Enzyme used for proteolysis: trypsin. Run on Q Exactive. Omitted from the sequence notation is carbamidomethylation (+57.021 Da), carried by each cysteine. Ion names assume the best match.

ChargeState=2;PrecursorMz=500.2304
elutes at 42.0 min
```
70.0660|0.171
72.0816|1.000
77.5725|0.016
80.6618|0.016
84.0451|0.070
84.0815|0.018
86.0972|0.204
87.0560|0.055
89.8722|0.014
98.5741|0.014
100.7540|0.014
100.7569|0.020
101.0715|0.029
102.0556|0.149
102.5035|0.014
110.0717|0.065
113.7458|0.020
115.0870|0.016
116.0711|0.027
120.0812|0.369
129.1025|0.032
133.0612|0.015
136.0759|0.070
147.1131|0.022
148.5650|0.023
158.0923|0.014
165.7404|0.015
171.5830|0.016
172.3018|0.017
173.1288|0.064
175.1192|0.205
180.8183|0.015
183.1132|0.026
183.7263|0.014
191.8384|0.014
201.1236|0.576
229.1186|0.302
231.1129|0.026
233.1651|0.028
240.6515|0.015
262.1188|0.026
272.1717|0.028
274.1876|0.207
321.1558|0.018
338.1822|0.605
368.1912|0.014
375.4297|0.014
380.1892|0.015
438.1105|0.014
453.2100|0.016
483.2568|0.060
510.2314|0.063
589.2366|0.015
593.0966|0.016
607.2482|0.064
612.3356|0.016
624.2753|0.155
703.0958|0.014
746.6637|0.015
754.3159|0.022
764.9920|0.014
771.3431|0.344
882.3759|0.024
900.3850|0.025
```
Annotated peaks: {"175.1192": "y1 +R", "338.1822": "y2 +Y", "453.2100": "y3 +D", "510.2314": "y4 +G", "624.2753": "y5 +N", "771.3431": "y6 +F", "900.3850": "y7 +E", "229.1186": "b2 +VE", "158.0923": "y1-NH3", "321.1558": "y2-NH3", "607.2482": "y5-NH3", "754.3159": "y6-NH3", "882.3759": "y7-H2O", "201.1236": "a2", "262.1188": "internal FN", "72.0816": "V immonium", "84.0451": "E-H2O immonium", "87.0560": "N immonium", "102.0556": "E immonium", "120.0812": "F immonium", "136.0759": "Y immonium"}
Top candidate: VEFNGDYR - 0.99
Molecular formula: C44H62N12O15
Precursor mass error: +0.5 ppm
Matched intensity: 74%
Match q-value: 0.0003
Measured neutral mass: 998.446 Da